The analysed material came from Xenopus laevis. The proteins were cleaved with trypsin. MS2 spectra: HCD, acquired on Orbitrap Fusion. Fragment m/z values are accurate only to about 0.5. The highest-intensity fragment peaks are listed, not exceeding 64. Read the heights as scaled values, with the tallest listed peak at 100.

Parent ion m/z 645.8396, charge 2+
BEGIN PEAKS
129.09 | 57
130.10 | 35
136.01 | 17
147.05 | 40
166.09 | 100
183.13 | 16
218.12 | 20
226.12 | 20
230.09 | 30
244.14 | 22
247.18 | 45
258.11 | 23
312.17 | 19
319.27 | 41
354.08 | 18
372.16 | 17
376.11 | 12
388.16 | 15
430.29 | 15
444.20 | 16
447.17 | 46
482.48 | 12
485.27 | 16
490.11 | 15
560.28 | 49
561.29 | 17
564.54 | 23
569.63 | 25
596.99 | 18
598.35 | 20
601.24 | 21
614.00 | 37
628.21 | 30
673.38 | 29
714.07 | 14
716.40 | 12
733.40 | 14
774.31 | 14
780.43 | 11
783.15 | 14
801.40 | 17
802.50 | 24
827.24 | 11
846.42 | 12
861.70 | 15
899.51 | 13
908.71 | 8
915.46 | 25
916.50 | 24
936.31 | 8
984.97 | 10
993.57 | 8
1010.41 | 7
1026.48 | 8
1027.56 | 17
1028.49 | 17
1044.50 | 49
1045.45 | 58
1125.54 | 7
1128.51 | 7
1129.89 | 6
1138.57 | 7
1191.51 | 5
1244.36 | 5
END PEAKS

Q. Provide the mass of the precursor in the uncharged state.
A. That works out to 1289.665 Da: (m/z − 1.00728) × 2.

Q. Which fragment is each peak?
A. 147.05: y1+ +K; 218.12: y2+ +A; 319.27: y3+ +T; 447.17: y4+ +Q; 560.28: y5+ +L; 673.38: y6+ +L; 801.40: y7+ +Q; 915.46: y8+ +N; 1044.50: y9+ +E; 1191.51: y10+ +M(+15.99); 247.18: b2+ +VM(+15.99); 376.11: b3+ +E; 490.11: b4+ +N; 129.09: y1-H2O+; 1026.48: y9-H2O+; 601.24: b5-NH3+; 561.29: y5+ iso1

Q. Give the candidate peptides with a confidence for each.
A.
  VM(+15.99)ENQLLQTAK (confidence 0.99)

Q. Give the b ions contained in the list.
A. b2, b3 and b4.

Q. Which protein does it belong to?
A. Thioredoxin domain-containing protein 9 (txndc9.L, Q7SYR8), residues 13 to 23; number of other genes with the same peptide: 1.

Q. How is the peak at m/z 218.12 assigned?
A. The peak at m/z 218.12 is assigned to y2+, which represents the last 2 residues (AK), charge 1+.